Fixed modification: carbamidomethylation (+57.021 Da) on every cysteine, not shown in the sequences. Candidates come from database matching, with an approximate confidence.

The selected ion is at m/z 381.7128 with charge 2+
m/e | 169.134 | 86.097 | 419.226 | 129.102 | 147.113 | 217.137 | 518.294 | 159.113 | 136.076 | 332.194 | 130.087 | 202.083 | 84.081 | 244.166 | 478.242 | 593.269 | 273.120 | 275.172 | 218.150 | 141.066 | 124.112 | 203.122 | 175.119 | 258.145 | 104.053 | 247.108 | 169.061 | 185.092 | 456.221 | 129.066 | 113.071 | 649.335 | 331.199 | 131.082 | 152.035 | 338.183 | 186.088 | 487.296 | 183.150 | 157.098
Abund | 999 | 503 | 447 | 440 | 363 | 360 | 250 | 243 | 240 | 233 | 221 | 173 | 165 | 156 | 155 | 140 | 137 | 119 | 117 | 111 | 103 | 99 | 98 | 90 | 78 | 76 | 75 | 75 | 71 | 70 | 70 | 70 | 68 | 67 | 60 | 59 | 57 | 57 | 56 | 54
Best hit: LMVSGGAK (confidence 99%)
Modified residues: none | Monoisotopic mass: 761.4106 Da | Bonds covered: 7 of 7 | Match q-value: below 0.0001
Marked peaks: 84.081 -> imm(K-NH3), 86.097 -> imm(L/I), 104.053 -> imm(M), 129.066 -> int(GA), 129.102 -> y1-H2O, 130.087 -> y1-NH3, 147.113 -> y1, 186.088 -> int(GGA), 202.083 -> int(SGG), 217.137 -> a2, 218.150 -> y2, 258.145 -> y3-NH3, 273.120 -> int(SGGA), 275.172 -> y3, 332.194 -> y4, 419.226 -> y5, 518.294 -> y6, 649.335 -> y7

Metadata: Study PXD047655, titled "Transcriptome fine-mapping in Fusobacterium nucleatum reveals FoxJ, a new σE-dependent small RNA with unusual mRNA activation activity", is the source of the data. The sample material stems from Fusobacterium nucleatum subsp. nucleatum ATCC 23726. Recorded for this sample: strain: ATCC 23726; material: cells; genome: NZ_CP028109.1. Proteolysis was carried out with trypsin. How were the spectra acquired? On Orbitrap Fusion, using HCD.